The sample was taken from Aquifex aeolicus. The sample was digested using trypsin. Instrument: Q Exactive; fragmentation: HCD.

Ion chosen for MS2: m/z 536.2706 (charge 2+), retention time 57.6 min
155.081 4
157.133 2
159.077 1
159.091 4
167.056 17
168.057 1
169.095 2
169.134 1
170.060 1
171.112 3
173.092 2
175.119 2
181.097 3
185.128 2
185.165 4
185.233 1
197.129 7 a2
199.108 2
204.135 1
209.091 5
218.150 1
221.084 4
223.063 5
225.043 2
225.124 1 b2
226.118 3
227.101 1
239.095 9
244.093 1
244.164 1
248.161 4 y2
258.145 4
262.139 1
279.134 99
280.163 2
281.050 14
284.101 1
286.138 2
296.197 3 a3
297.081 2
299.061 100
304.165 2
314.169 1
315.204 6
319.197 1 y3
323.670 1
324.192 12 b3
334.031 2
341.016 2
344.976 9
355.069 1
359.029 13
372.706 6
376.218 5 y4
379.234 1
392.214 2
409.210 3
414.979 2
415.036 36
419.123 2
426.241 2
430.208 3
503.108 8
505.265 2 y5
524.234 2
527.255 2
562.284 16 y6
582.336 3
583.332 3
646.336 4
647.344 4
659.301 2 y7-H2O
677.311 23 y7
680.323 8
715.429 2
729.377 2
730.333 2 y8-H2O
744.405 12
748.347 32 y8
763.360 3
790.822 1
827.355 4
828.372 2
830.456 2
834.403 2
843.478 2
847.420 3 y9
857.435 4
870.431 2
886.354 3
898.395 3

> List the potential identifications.
1. (-17.03)-QIVADGEGATK (prob. 0.99)